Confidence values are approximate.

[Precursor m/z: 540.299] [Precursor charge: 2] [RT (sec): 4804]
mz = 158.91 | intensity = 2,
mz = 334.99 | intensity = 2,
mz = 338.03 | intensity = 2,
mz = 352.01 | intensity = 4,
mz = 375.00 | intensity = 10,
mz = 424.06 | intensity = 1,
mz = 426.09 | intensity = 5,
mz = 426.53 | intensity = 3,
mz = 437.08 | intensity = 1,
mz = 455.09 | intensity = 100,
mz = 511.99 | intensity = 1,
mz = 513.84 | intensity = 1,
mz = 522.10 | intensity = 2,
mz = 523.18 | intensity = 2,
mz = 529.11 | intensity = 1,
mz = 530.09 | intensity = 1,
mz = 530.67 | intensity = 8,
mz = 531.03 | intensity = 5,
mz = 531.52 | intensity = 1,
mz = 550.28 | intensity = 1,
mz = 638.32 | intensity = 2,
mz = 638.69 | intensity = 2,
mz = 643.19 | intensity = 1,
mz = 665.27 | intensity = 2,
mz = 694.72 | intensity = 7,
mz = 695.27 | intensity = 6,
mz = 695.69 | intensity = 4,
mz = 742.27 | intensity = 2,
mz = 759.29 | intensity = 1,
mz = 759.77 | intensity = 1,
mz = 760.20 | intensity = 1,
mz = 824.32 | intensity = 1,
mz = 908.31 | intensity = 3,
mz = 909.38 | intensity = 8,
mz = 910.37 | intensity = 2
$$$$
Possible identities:
1. GLPFDIVYR	almost certain, 99%
Mods: none; Calculated mass: 1078.5811 Da; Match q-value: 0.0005; Precursor neutral mass: 1078.583 Da
Fragment ions:
y7++ 455.09
y7 909.38
y7 isotope 910.37

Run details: Derived from Rhizobium cf. leguminosarum. Recorded for this sample: material: whole cell lysate; treatment: sulfoquinovose. The enzyme used for digestion was trypsin. Spectra were acquired by CID fragmentation; the instrument was LTQ Orbitrap Elite. Fragment m/z values are accurate only to about 0.5.